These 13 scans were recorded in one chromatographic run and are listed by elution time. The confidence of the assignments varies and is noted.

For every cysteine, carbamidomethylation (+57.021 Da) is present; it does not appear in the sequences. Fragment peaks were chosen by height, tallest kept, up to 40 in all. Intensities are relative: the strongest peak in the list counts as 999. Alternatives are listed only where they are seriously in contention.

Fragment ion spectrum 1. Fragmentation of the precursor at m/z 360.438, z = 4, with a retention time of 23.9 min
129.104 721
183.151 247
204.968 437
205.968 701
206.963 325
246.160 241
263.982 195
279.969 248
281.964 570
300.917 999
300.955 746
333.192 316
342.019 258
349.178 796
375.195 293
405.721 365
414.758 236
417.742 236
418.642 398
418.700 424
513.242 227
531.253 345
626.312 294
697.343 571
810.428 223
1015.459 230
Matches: {"DGKETPLANEHAR as its M+1 isotope": "probable, 90%"}
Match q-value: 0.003
Annotated peaks:
mz,ion
349.178,y6++
697.343,y6
405.721,y7++
531.253,b5
626.312,y5
246.160,y2
513.242,b5-H2O
810.428,y7

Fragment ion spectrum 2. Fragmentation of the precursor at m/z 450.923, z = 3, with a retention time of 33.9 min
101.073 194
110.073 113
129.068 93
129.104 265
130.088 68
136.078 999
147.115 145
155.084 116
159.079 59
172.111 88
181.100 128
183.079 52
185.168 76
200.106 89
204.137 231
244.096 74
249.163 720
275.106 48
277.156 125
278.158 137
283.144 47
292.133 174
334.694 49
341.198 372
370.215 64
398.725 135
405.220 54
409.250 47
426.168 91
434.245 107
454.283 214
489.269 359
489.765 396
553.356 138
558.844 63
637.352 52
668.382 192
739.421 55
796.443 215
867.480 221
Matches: {"LVKEGDAEVYVK as its M+1 isotope": "possible, 50%"}
Annotated peaks:
mz,ion
136.078,imm Y
147.115,y1
185.168,a2
130.088,y1-NH3
637.352,y5
409.250,y3

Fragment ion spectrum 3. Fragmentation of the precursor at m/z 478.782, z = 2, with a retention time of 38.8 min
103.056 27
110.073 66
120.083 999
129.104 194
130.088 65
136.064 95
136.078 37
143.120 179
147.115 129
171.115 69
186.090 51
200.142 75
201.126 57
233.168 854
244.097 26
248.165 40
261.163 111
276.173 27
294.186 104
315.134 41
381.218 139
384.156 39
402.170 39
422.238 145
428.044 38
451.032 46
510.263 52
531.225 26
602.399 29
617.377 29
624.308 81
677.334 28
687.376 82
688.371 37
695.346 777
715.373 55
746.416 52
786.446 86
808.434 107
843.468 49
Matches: {"GLVS(-h2o)EIQTK": "unlikely, 20%", "GLVSE(-h2o)IQTK": "unlikely, 15%"}
The peaks do not settle the modification site.
Annotated peaks for the leading candidate:
mz,ion
129.104,y1-H2O
143.120,a2
147.115,y1
786.446,y7
687.376,y6
171.115,b2
130.088,y1-NH3
248.165,y2

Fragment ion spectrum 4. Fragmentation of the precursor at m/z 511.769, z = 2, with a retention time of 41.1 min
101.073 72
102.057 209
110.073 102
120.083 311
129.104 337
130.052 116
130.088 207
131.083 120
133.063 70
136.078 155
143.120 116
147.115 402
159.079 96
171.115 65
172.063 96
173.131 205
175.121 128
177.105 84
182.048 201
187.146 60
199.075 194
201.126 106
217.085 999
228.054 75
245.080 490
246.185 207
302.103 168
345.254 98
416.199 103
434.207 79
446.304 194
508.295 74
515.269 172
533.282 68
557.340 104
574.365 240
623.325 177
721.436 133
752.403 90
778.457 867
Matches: {"N(deam)EGFQTVVK": "probable, 90%"}
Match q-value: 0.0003
Annotated peaks:
mz,ion
217.085,a2
778.457,y7
245.080,b2
147.115,y1
129.104,y1-H2O
120.083,imm F
574.365,y5
102.057,imm E
246.185,y2
130.088,y1-NH3
173.131,int(TV-CO)
446.304,y4
302.103,b3
721.436,y6
201.126,int(TV)
557.340,y5-NH3
345.254,y3
434.207,int(GFQT)
228.054,b2-NH3
101.073,imm Q

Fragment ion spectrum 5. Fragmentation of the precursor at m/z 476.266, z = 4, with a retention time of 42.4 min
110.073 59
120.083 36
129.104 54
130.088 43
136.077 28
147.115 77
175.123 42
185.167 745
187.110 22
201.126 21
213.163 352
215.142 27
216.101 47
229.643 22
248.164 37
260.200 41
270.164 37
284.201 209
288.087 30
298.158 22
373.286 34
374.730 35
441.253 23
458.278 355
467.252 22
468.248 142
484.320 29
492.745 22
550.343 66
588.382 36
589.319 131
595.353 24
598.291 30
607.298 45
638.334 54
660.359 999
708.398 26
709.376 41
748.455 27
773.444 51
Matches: {"LFHTQGYHATGVSQILK as its M+2 isotope": "probable, 90%"}
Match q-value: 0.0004
Annotated peaks:
mz,ion
147.115,y1
110.073,imm H
129.104,y1-H2O
607.298,b11++
130.088,y1-NH3
260.200,y2
588.382,y5
120.083,imm F
373.286,y3
598.291,b11-H2O++
484.320,y4-NH3
136.077,imm Y
492.745,b8++

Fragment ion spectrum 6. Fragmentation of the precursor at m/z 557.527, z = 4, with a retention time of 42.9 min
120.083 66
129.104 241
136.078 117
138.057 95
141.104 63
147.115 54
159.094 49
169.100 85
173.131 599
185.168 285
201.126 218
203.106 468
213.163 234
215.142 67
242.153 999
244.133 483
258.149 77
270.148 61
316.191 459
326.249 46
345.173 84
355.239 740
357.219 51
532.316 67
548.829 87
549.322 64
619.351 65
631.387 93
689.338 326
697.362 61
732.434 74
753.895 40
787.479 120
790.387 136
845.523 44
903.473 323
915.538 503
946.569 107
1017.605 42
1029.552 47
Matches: no peptide assigned

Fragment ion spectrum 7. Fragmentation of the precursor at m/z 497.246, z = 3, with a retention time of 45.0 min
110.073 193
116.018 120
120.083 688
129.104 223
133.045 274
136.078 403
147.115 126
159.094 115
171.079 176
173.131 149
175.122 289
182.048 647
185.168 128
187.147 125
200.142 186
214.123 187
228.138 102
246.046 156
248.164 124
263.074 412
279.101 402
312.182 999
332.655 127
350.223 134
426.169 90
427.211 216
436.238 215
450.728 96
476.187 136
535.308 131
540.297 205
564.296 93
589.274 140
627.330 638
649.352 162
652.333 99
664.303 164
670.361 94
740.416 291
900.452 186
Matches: {"DM(ox)VNLCLSIDHR as its M+1 isotope": "confident, 99%"}
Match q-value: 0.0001
Annotated peaks:
mz,ion
312.182,y2
627.330,y5
263.074,b2
740.416,y6
175.122,y1
133.045,imm C(cam)
427.211,y3
540.297,y4
110.073,imm H
214.123,int(VN)
200.142,int(NL-CO)
900.452,y7
589.274,b5
476.187,b4
228.138,int(NL)
450.728,y7++
564.296,y9++

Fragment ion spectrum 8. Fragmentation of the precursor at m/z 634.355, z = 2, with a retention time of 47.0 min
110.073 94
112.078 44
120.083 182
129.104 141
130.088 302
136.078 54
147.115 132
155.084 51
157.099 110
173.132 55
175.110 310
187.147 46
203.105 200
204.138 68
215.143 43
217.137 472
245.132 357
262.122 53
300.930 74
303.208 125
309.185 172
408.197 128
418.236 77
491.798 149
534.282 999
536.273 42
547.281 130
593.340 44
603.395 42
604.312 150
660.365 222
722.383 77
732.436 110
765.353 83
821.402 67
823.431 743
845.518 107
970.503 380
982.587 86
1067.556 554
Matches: {"GPMHLEITLTR": "probable, 90%"}
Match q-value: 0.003
Annotated peaks:
mz,ion
491.798,y8++
732.436,y6
845.518,y7
110.073,imm H
982.587,y8
155.084,b2
603.395,y5
536.273,b5

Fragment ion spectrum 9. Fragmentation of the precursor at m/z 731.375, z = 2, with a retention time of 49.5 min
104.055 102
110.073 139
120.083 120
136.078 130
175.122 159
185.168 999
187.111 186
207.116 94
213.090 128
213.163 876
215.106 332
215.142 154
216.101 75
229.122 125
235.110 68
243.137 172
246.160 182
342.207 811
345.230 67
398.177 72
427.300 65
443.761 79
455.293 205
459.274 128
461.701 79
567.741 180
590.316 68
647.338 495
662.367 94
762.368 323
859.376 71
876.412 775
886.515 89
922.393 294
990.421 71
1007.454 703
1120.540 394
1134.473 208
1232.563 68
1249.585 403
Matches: {"LVELMNN(deam)GMNVAR": "confident, 99%"}
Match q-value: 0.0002
Annotated peaks:
mz,ion
185.168,a2
213.163,b2
342.207,b3
876.412,y8
1007.454,y9
647.338,y6
1249.585,y11
1120.540,y10
762.368,y7
455.293,b4
246.160,y2
243.137,int(EL)
175.122,y1
215.142,int(EL-CO)
459.274,y4
229.122,int(VE)
104.055,imm M
990.421,y9-NH3
590.316,y5
1232.563,y11-NH3
345.230,y3
427.300,a4

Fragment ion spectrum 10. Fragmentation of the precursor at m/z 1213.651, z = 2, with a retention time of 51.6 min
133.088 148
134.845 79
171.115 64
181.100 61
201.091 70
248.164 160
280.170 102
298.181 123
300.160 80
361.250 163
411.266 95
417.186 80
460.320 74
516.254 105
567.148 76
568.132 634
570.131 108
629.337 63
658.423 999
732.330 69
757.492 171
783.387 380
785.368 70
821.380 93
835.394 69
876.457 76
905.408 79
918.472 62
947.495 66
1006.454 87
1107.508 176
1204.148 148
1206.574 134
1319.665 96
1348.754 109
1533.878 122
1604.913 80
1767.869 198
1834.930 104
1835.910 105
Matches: {"EAVEASYAAGKTDEFVVPTVITK as its M+1 isotope": "confident, 99%"}
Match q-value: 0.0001
Annotated peaks:
mz,ion
658.423,y6
1767.869,b17
757.492,y7
361.250,y3
248.164,y2
1204.148,precursor-H2O++
298.181,int(VPT)
1533.878,y14
1348.754,y12
280.170,int(VPT-H2O)
411.266,int(PTVI)
821.380,b8
1604.913,y15
300.160,b3
460.320,y4
201.091,b2
785.368,b15++
732.330,b7-H2O
171.115,int(AV)

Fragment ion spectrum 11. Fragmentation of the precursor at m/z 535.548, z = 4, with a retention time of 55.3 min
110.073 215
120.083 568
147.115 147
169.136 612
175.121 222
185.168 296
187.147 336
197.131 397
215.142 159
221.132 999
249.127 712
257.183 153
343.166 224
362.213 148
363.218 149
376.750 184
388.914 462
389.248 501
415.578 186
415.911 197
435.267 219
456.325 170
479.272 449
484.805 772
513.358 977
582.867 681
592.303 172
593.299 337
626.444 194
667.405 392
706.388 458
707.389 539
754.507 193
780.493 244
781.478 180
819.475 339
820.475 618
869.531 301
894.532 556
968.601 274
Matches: not identified

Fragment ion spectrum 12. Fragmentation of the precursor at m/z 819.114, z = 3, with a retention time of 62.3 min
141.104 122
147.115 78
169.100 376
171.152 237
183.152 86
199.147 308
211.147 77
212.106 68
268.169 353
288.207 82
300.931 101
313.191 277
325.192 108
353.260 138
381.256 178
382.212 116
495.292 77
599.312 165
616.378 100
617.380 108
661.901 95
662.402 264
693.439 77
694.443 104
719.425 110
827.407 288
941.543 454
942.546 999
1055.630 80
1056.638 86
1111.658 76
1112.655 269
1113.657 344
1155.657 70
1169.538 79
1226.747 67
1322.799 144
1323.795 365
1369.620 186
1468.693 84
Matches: no confident match

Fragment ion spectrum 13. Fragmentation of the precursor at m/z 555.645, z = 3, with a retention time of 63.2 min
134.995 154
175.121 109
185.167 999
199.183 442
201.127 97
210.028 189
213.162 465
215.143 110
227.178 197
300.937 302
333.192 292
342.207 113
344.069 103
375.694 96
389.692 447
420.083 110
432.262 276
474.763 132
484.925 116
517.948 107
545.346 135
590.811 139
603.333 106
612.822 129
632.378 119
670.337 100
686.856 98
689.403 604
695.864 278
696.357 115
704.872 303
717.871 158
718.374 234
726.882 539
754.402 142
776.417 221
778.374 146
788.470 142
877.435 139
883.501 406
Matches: {"LVLDGIEVVGSLVGTR with a calcium ion in place of two protons (+37.947 Da) (unlocalised)": "probable, 90%"}
Annotated peaks:
mz,ion
185.167,a2
689.403,y7
726.882,y14++
213.162,b2
333.192,y3
432.262,y4
718.374,y14-NH3++
776.417,y15++
717.871,y14-H2O++
778.374,b7
788.470,y8
877.435,b8
545.346,y5
612.822,y12++
632.378,y6
484.925,y14+++
175.121,y1
517.948,y15+++
670.337,y13++
201.127,int(SL)

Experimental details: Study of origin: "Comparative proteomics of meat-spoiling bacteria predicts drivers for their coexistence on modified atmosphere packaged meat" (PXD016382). Digestion was done with trypsin. The instrument was Q Exactive HF-X, and the fragmentation method was HCD.